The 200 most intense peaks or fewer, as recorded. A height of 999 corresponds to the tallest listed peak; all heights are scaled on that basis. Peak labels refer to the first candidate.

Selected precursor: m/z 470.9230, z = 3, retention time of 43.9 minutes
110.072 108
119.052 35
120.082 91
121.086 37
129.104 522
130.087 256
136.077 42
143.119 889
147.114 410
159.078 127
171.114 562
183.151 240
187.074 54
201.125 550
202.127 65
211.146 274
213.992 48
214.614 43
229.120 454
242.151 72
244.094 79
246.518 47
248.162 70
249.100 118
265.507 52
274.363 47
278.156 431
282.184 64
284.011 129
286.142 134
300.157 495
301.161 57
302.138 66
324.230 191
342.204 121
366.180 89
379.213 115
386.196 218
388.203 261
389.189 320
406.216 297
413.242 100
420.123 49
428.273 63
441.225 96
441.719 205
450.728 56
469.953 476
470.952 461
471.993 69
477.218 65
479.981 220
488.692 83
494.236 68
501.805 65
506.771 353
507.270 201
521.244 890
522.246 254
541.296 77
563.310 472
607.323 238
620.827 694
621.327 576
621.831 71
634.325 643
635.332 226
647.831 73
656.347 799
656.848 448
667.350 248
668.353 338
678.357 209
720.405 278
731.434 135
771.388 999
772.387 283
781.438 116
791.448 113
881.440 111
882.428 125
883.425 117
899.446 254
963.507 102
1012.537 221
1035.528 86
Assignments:
- 110.072: H immonium
- 129.104: y1-H2O
- 130.087: y1-NH3
- 143.119: a2
- 147.114: y1
- 159.078: int. AD-CO
- 171.114: b2
- 187.074: int. AD
- 201.125: int. DL-CO
- 202.127: int. DL-CO 13C
- 229.120: int. DL
- 242.151: int. LQ
- 244.094: int. N(deam)Q
- 278.156: y2
- 286.142: b3
- 300.157: int. ADL
- 301.161: int. ADL 13C
- 342.204: int. DLL
- 366.180: int. HIN(deam)
- 379.213: int. LQH
- 386.196: y6 2+
- 388.203: y3-H2O
- 389.189: y3-NH3
- 406.216: y3
- 413.242: int. ADLL
- 441.719: y7-NH3 2+
- 506.771: y8 2+
- 507.270: y8 2+ 13C
- 521.244: y4
- 522.246: y4 13C
- 563.310: y9 2+
- 620.827: y10 2+
- 621.327: y10 2+ 13C
- 621.831: y10 2+ 13C2
- 634.325: y5
- 635.332: y5 13C
- 647.831: y11-NH3 2+
- 656.347: y11 2+
- 656.848: y11 2+ 13C
- 771.388: y6
- 772.387: y6 13C
- 882.428: y7-NH3
- 883.425: y7-NH3 13C
- 899.446: y7
- 1012.537: y8
Interpretation: VADLLQHIN(deam)QMK
Certainty: confident, 98%
Alternatives: none found
PTMs: deamidation on N9; Chemical formula: C61H103N17O19S; Mass error: +9.5 ppm; Bonds covered: 11 of 11; From protein: Receptor-type tyrosine-protein phosphatase U (PTPRU, Q92729); Order not shown by the fragments: none

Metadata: The biological material was derived from Homo sapiens. Peptides were generated by digestion with trypsin. These are HCD spectra.